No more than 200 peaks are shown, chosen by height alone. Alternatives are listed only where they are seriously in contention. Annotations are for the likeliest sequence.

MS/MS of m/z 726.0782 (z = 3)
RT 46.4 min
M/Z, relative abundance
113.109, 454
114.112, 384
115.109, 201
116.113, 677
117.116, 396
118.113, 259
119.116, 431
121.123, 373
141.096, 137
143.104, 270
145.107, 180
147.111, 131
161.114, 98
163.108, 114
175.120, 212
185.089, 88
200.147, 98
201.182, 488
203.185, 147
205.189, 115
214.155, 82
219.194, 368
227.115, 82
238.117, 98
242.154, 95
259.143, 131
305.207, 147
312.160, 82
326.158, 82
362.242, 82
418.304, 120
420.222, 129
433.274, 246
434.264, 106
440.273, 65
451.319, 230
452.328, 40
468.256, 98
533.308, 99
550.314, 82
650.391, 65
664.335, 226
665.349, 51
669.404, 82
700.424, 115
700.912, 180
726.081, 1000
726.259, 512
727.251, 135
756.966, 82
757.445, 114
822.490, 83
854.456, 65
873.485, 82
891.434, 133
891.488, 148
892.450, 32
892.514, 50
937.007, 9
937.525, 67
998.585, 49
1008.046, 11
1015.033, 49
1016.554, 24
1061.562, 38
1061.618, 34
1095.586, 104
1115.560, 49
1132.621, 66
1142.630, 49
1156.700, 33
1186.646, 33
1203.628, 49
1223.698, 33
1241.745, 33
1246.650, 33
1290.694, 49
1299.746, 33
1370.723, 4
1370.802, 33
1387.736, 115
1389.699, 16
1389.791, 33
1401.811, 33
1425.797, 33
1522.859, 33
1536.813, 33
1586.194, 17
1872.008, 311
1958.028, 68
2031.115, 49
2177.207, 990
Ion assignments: y1 +R = 175.120, y4 +GST = 420.222, y5 +I = 533.308, y6 +M = 664.335, y8 +NL = 891.488, y10 +GI = 1061.562, y11 +A = 1132.621, y12 +A = 1203.628, y13 +S = 1290.694, y14 +P = 1387.736, b1 +[iTRAQ8plex]-Q = 433.274, y2-NH3 = 259.143, y12-NH3 = 1186.646, y14-NH3 = 1370.723, precursor+++ = 726.081, reporter ion = 113.109, reporter ion = 114.112, reporter ion = 115.109, reporter ion = 116.113, reporter ion = 117.116, reporter ion = 118.113, reporter ion = 119.116
Peptide call: [iTRAQ8plex]-QISRPSAAGINLMIGSTR (99%)
Modifications: an iTRAQ 8-plex tag on the N-terminus
Elemental formula: C85[13C]7H162N29[15N]O28S
Monoisotopic mass: 2175.2101 Da
Error: +1.2 ppm
Matched intensity: 40%
Bonds covered: 11 of 17
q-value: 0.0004
Protein match: ATP-dependent RNA helicase A (DHX9, Q08211)
Residues: 1137-1154
Taxon: Homo sapiens
Neutral mass: 2175.213 Da
Order taken from the database: I2-R4, G9-I10, N11-L12, G15-T17

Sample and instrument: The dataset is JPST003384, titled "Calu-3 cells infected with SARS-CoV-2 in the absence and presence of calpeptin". The biological source of the sample is Homo sapiens. Digestion protease: trypsin. MS/MS acquired on TripleTOF 5600.